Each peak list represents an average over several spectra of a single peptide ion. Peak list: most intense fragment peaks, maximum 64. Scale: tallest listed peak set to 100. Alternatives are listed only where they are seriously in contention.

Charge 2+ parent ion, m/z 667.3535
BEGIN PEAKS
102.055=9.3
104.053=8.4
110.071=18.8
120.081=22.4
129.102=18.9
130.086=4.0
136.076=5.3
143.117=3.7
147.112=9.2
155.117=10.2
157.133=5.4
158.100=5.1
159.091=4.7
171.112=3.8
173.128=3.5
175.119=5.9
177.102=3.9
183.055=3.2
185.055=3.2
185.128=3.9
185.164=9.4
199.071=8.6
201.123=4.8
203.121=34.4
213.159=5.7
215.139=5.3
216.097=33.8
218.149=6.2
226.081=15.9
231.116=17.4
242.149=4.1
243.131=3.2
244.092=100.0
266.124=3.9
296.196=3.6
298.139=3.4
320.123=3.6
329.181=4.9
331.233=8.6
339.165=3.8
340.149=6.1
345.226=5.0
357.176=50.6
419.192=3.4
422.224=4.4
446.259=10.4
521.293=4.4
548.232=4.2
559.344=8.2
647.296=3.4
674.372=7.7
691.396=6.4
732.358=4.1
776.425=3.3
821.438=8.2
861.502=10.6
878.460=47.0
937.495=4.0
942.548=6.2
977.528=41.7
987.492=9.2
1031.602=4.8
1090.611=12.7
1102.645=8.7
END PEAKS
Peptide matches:
1. NEIVGFDIDLAK - 99%
Modified residues: none
Elemental formula: C60H96N14O20
Intensity explained: 67%
Cleavages seen: 10 of 11
Species: Escherichia coli
Interpreted peaks:
147.112,y1
218.149,y2
331.233,y3
446.259,y4
559.344,y5
674.372,y6
821.438,y7
878.460,y8
977.528,y9
1090.611,y10
244.092,b2
357.176,b3
129.102,y1-H2O
130.086,y1-NH3
201.123,y2-NH3
226.081,b2-H2O
339.165,b3-H2O
340.149,b3-NH3
216.097,a2
329.181,a3
157.133,int(LA-CO)
185.128,int(LA)
185.164,int(IV-CO)
213.159,int(IV)
215.139,int(EI-CO)
243.131,int(EI)
320.123,int(GFD)
419.192,int(VGFD)
102.055,imm(E)
120.081,imm(F)

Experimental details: Species sampled: Escherichia coli. Fragmentation: HCD.